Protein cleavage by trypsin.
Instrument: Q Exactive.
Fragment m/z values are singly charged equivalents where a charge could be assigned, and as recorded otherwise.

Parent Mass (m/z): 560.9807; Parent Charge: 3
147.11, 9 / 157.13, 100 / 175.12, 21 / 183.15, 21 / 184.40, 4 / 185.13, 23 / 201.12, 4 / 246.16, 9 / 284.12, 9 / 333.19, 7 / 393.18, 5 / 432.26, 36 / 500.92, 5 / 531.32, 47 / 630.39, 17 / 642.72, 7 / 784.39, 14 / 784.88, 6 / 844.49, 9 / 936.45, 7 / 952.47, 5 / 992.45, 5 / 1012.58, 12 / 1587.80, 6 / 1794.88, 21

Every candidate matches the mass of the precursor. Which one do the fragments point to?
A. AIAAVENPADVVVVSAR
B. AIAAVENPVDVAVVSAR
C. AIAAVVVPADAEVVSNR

The answer is A, AIAAVENPADVVVVSAR.

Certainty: very high, 99%
Assignments: a2+ at 157.13, y5+ at 531.32, y4+ at 432.26, b2+ at 185.13, y1+ at 175.12, y6+ at 630.39, y10+ at 1012.58, int(PAD) at 284.12, y2+ at 246.16, y8+ at 844.49, y3+ at 333.19, b10+ at 952.47